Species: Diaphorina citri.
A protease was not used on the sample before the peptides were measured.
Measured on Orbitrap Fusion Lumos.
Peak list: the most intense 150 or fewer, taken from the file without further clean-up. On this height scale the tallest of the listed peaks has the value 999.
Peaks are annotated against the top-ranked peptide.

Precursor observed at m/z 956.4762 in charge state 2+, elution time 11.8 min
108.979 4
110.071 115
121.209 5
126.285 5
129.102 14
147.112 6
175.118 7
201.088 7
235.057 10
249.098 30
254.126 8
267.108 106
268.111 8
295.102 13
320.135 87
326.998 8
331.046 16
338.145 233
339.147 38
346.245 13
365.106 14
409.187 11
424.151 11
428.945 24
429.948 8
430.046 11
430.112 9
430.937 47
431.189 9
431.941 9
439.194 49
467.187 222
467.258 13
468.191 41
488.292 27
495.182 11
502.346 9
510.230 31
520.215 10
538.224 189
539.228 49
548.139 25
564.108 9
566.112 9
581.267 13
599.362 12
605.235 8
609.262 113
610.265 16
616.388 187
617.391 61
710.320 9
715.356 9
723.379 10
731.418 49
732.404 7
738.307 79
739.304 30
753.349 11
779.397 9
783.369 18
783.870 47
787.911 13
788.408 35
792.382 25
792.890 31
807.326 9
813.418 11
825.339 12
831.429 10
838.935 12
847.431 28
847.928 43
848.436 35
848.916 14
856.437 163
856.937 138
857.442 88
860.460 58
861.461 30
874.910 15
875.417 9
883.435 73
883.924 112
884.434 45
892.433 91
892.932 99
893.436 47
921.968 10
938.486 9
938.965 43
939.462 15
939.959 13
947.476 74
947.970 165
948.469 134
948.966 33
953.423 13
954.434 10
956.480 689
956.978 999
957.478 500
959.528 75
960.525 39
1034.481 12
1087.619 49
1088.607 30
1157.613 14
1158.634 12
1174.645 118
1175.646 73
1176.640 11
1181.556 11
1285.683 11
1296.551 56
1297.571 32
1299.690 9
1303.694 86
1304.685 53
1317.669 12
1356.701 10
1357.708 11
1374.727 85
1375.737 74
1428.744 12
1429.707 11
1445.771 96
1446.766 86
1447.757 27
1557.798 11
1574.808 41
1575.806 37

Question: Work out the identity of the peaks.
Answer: 110.071 imm(H), 129.102 y1-H2O, 147.112 y1, 201.088 b2, 249.098 int EH-H2O, 267.108 int EH, 268.111 int EH 13C, 320.135 b3-H2O, 338.145 b3, 339.147 b3 13C, 346.245 y3, 439.194 a4, 467.187 b4, 468.191 b4 13C, 502.346 y4, 510.230 a5, 520.215 b5-H2O, 538.224 b5, 539.228 b5 13C, 581.267 a6, 599.362 y5-NH3, 609.262 b6, 610.265 b6 13C, 616.388 y5, 617.391 y5 13C, 723.379 y13 2+, 731.418 y6, 738.307 b7, 739.304 b7 13C, 779.397 y14-NH3 2+, 783.870 b14 2+, 787.911 y14 2+, 807.326 b8-H2O, 825.339 b8, 847.431 y15-H2O 2+, 847.928 y15-NH3 2+, 848.436 y15-NH3 2+ 13C, 856.437 y15 2+, 856.937 y15 2+ 13C, 857.442 y15 2+ 13C2, 860.460 y7, 861.461 y7 13C, 874.910 b16-NH3 2+, 875.417 b16-NH3 2+ 13C, 883.435 b16 2+, 947.476 parent-H2O 2+, 947.970 parent-NH3 2+, 948.469 parent-NH3 2+ 13C, 948.966 parent-NH3 2+ 13C2, 953.423 b9, 954.434 b9 13C, 956.480 parent 2+, 956.978 parent 2+ 13C, 957.478 parent 2+ 13C2, 959.528 y8, 960.525 y8 13C, 1034.481 b10-H2O, 1087.619 y9, 1157.613 y10-NH3, 1174.645 y10, 1175.646 y10 13C, 1176.640 y10 13C2, 1181.556 b11, 1285.683 y11-H2O, 1296.551 b12, 1303.694 y11, 1356.701 y12-H2O, 1357.708 y12-NH3, 1374.727 y12, 1375.737 y12 13C, 1428.744 y13-NH3, 1445.771 y13, 1446.766 y13 13C, 1447.757 y13 13C2, 1557.798 y14-NH3, 1574.808 y14, 1575.806 y14 13C

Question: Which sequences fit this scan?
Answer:
- AEHEAAESKVEDNRAKK: near certain

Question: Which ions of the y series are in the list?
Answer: y1, y3, y4, y5, y6, y7, y8, y9, y10, y11, y12, y13, y14 and y15.

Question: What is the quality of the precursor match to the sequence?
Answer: m/z calculated: 956.4796. Resulting error: -3.5 ppm.

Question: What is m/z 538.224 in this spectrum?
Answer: Ion b5 is the peak at m/z 538.224: the first 5 residues (AEHEA), charge 1+.

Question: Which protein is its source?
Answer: Prisilkin-39-like (LOC103518540, A0A1S3DIT0), residues 30 to 46.